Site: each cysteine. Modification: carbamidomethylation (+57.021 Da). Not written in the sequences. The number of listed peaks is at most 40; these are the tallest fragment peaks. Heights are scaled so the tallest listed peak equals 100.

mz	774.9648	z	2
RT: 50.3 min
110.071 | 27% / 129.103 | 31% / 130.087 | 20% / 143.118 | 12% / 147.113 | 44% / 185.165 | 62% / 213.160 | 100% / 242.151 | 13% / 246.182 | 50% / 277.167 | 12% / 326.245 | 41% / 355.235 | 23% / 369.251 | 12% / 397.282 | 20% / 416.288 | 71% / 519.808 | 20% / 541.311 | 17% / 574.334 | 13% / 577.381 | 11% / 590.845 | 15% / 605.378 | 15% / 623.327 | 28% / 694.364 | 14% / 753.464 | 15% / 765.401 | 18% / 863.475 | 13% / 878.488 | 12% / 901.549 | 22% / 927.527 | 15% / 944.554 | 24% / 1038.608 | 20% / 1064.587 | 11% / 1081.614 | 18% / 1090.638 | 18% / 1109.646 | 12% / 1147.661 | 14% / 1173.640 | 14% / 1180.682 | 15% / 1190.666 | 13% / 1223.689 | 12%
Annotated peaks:
y1+ +K 147.113
y2+ +V 246.182
y4+ +GI 416.288
y9+ 944.554
y10+ +H 1081.614
y10++ 541.311
y12+ +AA 1223.689
b2+ +VL 213.160
b3+ +I 326.245
b4+ +A 397.282
b6+ +AH 605.378
b9+ +GNS 863.475
b12+ +LR[+0.9840]G 1190.666
y1-H2O+ 129.103
y1-NH3+ 130.087
y9-NH3+ 927.527
y10-NH3+ 1064.587
b12-NH3+ 1173.640
a2+ 185.165
a6+ 577.381
internal LIAA 369.251
imm H 110.071
Proposed peptides:
1. VLIAAHGNSLR[+0.9840]GIVK [95%]
2. VLIAAHGN[+0.9840]SLRGIVK [5%]
The site of the modification is ambiguous.
Formula: C69H121N21O19
Error: +0.2 ppm
Matched intensity: 69%
Neutral mass: 1547.915 Da

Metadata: The specimen is from Homo sapiens. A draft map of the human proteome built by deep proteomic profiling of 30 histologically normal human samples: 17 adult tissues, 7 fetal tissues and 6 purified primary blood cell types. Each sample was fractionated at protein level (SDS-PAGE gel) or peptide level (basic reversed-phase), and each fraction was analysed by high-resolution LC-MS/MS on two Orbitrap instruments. Sample details: clinical group: histologically normal; time: adult; material: retina; extract: SDS-PAGE gel protein fractionation; method: gel fractionation, LTQ Orbitrap Elite; fraction: 18. Enzyme: trypsin. Peptides were fragmented with HCD.